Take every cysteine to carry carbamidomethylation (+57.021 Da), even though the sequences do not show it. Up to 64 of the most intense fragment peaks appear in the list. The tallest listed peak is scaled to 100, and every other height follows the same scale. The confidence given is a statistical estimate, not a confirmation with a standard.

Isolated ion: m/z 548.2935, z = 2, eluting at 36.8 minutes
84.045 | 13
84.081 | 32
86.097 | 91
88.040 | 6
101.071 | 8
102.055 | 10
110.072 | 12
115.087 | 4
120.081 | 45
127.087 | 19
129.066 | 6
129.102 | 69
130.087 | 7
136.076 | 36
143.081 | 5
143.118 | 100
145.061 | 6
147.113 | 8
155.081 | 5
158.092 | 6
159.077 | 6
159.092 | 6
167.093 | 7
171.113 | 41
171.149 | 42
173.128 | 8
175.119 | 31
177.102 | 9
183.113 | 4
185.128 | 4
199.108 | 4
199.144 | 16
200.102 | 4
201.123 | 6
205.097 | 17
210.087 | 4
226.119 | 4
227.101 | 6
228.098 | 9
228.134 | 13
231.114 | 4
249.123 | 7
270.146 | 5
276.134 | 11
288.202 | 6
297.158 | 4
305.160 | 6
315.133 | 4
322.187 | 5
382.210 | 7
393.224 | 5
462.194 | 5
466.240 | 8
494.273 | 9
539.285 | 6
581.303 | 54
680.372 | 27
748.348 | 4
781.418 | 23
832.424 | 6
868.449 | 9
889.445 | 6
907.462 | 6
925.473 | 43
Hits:
  GLGSTVSTAFR: 0.99
Mods: none
Molecular formula: C47H78N14O16
Calculated mass: 1094.5720 Da
Taxon: Phaeodactylum tricornutum
Measured neutral mass: 1094.572 Da
Order not fixed by the main ion series: G1-L2
Annotation: {"y1": 175.119, "y2": 322.187, "y3": 393.224, "y4": 494.273, "y5": 581.303, "y6": 680.372, "y7": 781.418, "y8": 868.449, "y9": 925.473, "b2": 171.113, "b3": 228.134, "y1-NH3": 158.092, "y2-NH3": 305.160, "y7-H2O 2+": 382.210, "y9-H2O": 907.462, "b4-H2O": 297.158, "a2": 143.118, "prec-H2O 2+": 539.285, "GS internal": 145.061, "TV-CO internal": 173.128, "TV-H2O internal": 183.113, "TV internal": 201.123, "Imm-L/I": 86.097, "Imm-F": 120.081}

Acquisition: The biological material was derived from Phaeodactylum tricornutum. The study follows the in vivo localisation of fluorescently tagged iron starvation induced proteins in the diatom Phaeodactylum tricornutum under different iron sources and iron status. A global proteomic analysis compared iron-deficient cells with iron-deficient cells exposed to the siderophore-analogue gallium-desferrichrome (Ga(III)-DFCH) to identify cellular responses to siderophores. Conditions of this sample: material: cells. Digestion protease: trypsin. Which instrument? Q Exactive Plus.